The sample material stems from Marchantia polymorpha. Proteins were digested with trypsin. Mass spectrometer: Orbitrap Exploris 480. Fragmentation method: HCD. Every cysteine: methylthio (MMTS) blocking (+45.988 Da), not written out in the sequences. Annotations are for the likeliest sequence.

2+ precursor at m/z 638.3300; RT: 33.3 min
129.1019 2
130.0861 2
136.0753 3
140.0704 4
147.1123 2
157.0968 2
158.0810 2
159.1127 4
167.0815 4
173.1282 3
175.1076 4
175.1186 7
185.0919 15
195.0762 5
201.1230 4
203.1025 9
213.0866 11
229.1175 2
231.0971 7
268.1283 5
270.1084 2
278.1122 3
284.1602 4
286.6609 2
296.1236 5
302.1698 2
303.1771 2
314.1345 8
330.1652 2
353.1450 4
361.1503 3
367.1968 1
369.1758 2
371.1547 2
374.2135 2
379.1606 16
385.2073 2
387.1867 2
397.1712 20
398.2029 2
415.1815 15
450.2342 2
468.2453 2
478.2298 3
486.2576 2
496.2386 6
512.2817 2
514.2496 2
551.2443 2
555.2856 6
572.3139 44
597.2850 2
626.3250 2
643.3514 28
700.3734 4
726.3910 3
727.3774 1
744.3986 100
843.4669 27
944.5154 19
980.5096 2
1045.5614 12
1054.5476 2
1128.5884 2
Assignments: 175.1186 = y1 | 303.1771 = y2 | 374.2135 = y3 | 572.3139 = y5 | 643.3514 = y6 | 744.3986 = y7 | 843.4669 = y8 | 944.5154 = y9 | 1045.5614 = y10 | 231.0971 = b2 | 555.2856 = y5-NH3 | 626.3250 = y6-NH3 | 726.3910 = y7-H2O | 727.3774 = y7-NH3 | 1128.5884 = y11-H2O | 213.0866 = b2-H2O | 314.1345 = b3-H2O | 415.1815 = b4-H2O | 514.2496 = b5-H2O | 203.1025 = a2 | 173.1282 = internal-TV-CO | 201.1230 = internal-TV | 284.1602 = internal-TTV-H2O | 302.1698 = internal-TTV | 398.2029 = internal-PTAQ
Putative peptide: ETTTVTAPTAQR
Confidence: 0.99
Modified residues: none
Calculated mass: 1274.6466 Da
Mass error: -0.9 ppm
Intensity explained: 68%
Neutral mass: 1274.645 Da
Residues whose order the peaks leave open: E1-T2, P8-T9